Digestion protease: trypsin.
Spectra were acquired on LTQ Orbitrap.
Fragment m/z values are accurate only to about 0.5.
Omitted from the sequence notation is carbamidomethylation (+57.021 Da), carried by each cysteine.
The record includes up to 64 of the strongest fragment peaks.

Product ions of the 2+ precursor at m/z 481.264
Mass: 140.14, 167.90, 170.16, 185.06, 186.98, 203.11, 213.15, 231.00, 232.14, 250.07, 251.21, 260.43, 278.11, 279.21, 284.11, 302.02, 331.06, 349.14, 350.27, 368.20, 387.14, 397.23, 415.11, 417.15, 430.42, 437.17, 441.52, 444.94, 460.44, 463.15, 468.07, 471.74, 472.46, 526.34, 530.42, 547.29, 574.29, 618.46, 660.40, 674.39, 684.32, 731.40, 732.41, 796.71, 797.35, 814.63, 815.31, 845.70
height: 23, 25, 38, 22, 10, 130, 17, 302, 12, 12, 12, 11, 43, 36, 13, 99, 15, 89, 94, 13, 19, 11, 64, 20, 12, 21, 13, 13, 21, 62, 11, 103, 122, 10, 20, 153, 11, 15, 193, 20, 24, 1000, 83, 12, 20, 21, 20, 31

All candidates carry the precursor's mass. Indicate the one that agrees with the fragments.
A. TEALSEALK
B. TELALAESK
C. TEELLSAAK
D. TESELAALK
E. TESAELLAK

Candidate A. Matches among the b and y ions: 11 for A, 7 for B, 5 for C, 6 for D and 5 for E.

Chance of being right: 99%
Interpreted peaks:
m/z 203.11: a2
m/z 231.00: b2
m/z 302.02: b3
m/z 415.11: b4
m/z 460.44: y4
m/z 472.46: p-H2O^2
m/z 530.42: y5-NH3
m/z 547.29: y5
m/z 660.40: y6
m/z 684.32: b7-H2O
m/z 731.40: y7
m/z 732.41: y7 13C